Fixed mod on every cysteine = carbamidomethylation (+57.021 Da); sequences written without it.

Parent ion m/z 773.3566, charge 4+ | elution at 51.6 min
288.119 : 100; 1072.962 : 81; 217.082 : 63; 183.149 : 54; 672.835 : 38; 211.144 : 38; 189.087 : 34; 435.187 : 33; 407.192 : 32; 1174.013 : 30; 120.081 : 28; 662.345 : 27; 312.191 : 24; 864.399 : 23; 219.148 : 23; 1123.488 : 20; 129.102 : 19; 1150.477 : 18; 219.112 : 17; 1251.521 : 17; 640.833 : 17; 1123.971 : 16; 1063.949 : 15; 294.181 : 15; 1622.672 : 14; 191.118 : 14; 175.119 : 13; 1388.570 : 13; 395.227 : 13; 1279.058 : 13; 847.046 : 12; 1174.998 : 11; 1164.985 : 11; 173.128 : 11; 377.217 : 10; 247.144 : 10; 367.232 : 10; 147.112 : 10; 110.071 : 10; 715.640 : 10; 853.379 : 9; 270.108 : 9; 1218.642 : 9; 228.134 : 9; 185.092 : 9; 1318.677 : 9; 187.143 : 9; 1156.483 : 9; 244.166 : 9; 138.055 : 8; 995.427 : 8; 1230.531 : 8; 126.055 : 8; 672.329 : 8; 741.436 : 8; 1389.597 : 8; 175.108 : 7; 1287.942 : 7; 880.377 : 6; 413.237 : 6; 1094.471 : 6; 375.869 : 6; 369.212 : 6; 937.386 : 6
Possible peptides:
1) SEAFVPLTTPSSNHSFHTGNDSDSGTLER (very high)
Mods: none | Theoretical neutral mass: 3089.3962 Da | Error: +0.3 ppm | Source protein: Rho GTPase-activating protein 17 (ARHGAP17, Q68EM7) | Protein's organism: Homo sapiens | Neutral mass: 3089.397 Da | Stretches of unproven order: S1-E2, P10-N13, H14-H17, G19-D21, S22-D23, S24-E28
Interpreted peaks: 288.119: b3, 1072.962: y20^2, 217.082: b2, 183.149: internal-PL-CO, 211.144: internal-PL, 189.087: a2, 435.187: b4, 407.192: a4, 1174.013: y22^2, 120.081: F immonium, 662.345: y6, 312.191: internal-PLT, 864.399: y8, 219.148: internal-FV-CO, 1123.488: y21^2, 1150.477: y11, 219.112: internal-AF, 1251.521: y12, 1063.949: y20-H2O^2, 294.181: internal-PLT-H2O, 191.118: internal-AF-CO, 175.119: y1, 1279.058: y24^2, 1164.985: y22-H2O^2, 247.144: internal-FV, 110.071: H immonium, 715.640: y20^3, 270.108: b3-H2O, 185.092: internal-PS, 1230.531: y23^2, 880.377: y16^2, 413.237: internal-PLTT

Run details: Derived from Homo sapiens. Recorded for this sample: clinical group: histologically normal; time: adult; material: B cells; extract: basic reversed-phase peptide fractionation; method: basic reversed-phase fractionation, LTQ Orbitrap Elite; fraction: 09. The technique used to fragment the peptides was HCD.